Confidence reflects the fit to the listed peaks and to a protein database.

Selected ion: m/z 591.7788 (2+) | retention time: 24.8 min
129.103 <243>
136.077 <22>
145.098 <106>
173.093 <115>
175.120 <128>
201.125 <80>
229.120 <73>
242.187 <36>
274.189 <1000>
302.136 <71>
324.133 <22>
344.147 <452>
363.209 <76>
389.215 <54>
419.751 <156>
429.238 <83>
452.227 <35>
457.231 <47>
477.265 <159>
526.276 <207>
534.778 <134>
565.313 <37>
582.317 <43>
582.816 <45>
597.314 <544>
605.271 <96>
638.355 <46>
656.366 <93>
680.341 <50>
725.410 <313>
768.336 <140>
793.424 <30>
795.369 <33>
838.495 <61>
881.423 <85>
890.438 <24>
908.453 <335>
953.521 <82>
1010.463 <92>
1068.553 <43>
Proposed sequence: TAELYWEDR
Reliability: very high
Formula: C53H75N13O18
Theoretical neutral mass: 1181.5353 Da
Error: +6.5 ppm
Intensity explained: 16%
Bonds covered: 5 of 8
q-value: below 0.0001
Protein match: FAD-binding oxidoreductase (C3Y92_05360, A0A4P6HLB4)
Residues: 466-474
Observed mass: 1181.543 Da
Order taken from the database: T1-A2, W6-D8
Fragment annotation: 136.077 is immonium Y, 145.098 is a2, 173.093 is b2, 175.120 is y1, 302.136 is b3, 605.271 is y4, 768.336 is y5, 881.423 is y6, 1010.463 is y7

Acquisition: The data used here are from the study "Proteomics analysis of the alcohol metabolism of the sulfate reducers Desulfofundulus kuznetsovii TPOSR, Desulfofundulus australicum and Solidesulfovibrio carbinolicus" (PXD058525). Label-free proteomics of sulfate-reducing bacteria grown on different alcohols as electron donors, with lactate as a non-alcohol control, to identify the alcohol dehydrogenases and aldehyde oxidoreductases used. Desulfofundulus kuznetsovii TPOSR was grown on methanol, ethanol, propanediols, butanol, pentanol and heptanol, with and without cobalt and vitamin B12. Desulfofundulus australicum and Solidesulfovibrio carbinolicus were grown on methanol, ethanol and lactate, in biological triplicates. Recorded for this sample: material: cells; genotype: wild type; treatment: electron donor: ethanol; dose: 20 mM; medium: sulfate basal medium with cobalt and vitamin B12; time: mid-exponential phase. Cleaved with trypsin. For these measurements the instrument was Orbitrap Exploris 480 and fragmentation was done by HCD.